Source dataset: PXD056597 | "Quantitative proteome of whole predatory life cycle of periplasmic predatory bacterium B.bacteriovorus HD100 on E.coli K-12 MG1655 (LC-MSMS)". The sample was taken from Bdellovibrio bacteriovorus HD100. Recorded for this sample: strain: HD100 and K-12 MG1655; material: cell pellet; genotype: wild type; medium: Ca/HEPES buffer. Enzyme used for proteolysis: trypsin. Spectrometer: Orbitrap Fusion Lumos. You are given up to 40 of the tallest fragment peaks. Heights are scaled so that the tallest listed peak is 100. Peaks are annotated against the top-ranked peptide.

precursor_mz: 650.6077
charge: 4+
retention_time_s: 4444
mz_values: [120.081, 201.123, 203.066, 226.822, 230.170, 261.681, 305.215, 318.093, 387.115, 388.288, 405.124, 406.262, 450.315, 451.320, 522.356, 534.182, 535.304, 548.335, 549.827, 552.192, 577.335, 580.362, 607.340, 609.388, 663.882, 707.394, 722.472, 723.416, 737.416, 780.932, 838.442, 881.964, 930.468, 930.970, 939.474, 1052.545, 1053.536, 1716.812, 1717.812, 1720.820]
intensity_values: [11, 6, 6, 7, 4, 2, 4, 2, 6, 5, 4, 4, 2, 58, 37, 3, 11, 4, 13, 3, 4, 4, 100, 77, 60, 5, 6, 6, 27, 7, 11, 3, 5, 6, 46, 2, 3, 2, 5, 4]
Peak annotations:
451.320: y1
522.356: y2
261.681: y2^2
609.388: y3
722.472: y4
406.262: b1
535.304: b2
549.827: b4^2
607.340: b5^2
663.882: b6^2
737.416: b7^2
780.932: b8^2
838.442: b9^2
881.964: b10^2
939.474: b11^2
930.468: b11-H2O^2
930.970: b11-NH3^2
201.123: int. IS
203.066: int. SD
318.093: int. DSD
405.124: int. SDSD
548.335: int. K(tmtpro)D
120.081: imm. F
305.215: whole tag
Sequence: (tmtpro)-TEMK(tmtpro)DIFSDSDISAK(tmtpro) [99%]
Modifications: a TMTpro tag on the N-terminus, a TMTpro tag on K4 and a TMTpro tag on K15
Elemental formula: C95[13C]21H190N20[15N]6O37S
Monoisotopic mass: 2598.4033 Da
Share of listed intensity explained: 89%
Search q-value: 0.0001
Neutral mass: 2598.402 Da
Residues the ladder does not order: M3-K4